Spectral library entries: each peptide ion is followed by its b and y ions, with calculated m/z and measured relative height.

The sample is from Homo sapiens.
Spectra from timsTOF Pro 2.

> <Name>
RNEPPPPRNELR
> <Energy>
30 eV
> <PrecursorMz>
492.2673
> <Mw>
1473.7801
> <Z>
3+
271.151, Intensität 290 b2
288.203, Intensität 203 y2
297.653, Intensität 384 b5²⁺
400.194, Intensität 1000 b3
417.246, Intensität 188 y3
441.251, Intensität 268 y7²⁺
472.757, Intensität 297 b8²⁺
489.778, Intensität 457 y8²⁺
497.247, Intensität 739 b4
529.778, Intensität 326 b9²⁺
531.289, Intensität 225 y4
538.304, Intensität 949 y9²⁺
594.299, Intensität 594 b5
602.825, Intensität 297 y10²⁺
650.841, Intensität 217 b11²⁺
659.847, Intensität 275 y11²⁺
788.405, Intensität 391 b7
944.506, Intensität 159 b8
978.548, Intensität 94 y8
1058.549, Intensität 217 b9
$$$$

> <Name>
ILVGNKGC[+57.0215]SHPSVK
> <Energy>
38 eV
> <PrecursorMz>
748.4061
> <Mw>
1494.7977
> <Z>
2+
227.175, Intensität 645 b2
333.213, Intensität 548 y3
383.265, Intensität 436 b4
430.266, Intensität 436 y4
654.357, Intensität 161 y6
682.425, Intensität 1000 b7
871.409, Intensität 645 y8
999.504, Intensität 871 y9
1066.546, Intensität 177 b10
1163.599, Intensität 500 b11
1170.568, Intensität 839 y11
1269.637, Intensität 161 y12
$$$$

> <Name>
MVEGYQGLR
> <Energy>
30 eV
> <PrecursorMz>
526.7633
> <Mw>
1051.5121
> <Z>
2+
345.224, Intensität 252 y3
473.283, Intensität 529 y4
636.346, Intensität 244 y5
693.368, Intensität 756 y6
822.410, Intensität 1000 y7
921.479, Intensität 328 y8
$$$$